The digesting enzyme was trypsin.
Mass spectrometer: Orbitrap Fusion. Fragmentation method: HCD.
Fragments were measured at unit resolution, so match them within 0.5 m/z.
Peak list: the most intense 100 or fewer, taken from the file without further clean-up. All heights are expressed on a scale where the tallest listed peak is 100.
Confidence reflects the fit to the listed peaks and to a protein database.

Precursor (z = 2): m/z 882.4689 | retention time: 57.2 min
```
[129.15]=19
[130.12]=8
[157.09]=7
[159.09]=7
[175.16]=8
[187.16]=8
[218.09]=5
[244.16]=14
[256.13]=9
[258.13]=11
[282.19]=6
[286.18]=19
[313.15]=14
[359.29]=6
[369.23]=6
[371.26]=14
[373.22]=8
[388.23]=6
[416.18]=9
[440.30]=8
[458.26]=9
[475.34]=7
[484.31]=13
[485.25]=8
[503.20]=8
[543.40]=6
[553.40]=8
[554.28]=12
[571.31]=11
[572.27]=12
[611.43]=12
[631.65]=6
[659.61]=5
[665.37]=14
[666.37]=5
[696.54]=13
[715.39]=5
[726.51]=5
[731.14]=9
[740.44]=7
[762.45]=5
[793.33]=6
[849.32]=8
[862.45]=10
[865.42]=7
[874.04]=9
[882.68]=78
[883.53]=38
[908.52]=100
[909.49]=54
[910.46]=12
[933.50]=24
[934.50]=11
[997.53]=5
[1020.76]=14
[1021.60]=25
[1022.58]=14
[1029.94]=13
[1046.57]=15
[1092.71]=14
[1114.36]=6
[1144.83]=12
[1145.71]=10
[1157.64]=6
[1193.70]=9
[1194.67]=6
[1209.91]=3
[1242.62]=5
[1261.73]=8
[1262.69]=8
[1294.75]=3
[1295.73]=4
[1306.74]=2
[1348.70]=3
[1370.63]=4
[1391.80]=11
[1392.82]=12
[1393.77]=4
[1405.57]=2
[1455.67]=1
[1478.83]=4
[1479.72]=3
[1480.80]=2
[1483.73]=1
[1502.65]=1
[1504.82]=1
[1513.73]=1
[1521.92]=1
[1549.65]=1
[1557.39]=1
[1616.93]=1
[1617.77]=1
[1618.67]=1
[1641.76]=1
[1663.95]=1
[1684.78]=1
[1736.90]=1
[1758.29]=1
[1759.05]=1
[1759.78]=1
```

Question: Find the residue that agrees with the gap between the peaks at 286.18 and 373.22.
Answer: The spacing comes out at 87.04. That corresponds to serine (S), residue mass 87.03.

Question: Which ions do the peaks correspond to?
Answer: 244.16 (y2 +PK) | 554.28 (y6) | 611.43 (y7 +G) | 740.44 (y8 +E) | 908.52 (y10 +PA) | 1021.60 (y11 +L) | 1092.71 (y12 +A) | 1193.70 (y13 +T) | 1294.75 (y14 +T) | 1391.80 (y15 +P) | 696.54 (y15++) | 1478.83 (y16 +S) | 286.18 (b2 +VW) | 373.22 (b3 +S) | 571.31 (b5 +PT) | 129.15 (y1-H2O) | 369.23 (y4-NH3) | 440.30 (y5-NH3) | 731.14 (y16-H2O++) | 553.40 (b5-H2O) | 258.13 (a2) | 543.40 (a5) | 715.39 (a7) | 159.09 (immonium W) | 909.49 (y10 isotope) | 1022.58 (y11 isotope) | 1194.67 (y13 isotope) | 1479.72 (y16 isotope)

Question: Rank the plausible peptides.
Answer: VWSPTTALPAEGPAAAPK (99%)

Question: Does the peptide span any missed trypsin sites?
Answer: None were missed.